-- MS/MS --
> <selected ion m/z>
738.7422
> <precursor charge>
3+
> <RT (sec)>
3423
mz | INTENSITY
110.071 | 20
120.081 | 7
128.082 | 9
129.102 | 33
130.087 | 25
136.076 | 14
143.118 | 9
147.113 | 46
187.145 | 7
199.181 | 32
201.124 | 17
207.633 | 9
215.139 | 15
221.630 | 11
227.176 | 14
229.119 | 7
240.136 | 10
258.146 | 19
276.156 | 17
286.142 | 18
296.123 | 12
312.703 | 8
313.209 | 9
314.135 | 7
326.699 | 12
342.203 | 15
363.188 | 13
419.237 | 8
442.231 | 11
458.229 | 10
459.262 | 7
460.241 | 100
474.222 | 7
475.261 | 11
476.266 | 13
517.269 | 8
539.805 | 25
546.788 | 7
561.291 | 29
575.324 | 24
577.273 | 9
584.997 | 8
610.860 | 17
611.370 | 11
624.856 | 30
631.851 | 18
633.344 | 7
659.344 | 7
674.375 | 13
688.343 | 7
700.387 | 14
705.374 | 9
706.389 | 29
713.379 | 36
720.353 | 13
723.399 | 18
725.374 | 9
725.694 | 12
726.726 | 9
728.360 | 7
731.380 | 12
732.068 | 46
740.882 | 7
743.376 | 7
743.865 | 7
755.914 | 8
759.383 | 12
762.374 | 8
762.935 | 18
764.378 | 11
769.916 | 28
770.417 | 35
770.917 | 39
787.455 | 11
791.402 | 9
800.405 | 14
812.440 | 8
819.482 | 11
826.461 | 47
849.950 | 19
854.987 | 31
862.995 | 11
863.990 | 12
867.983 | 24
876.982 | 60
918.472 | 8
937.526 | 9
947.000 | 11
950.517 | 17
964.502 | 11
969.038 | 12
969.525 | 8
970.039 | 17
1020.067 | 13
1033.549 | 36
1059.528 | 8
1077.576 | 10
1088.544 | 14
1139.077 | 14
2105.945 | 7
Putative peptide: unknown
Measured neutral mass: 2213.205 Da

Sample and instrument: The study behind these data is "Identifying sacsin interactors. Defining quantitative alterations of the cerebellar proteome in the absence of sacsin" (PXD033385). The study covers Homo sapiens and Mus musculus. Sample conditions: strain: C57BL/6; material: cerebellum; genotype: Sacs knockout; extract: whole tissue lysate (8 M urea); method: Orbitrap Exploris 480. The enzyme used for digestion was trypsin. Fragmented using HCD.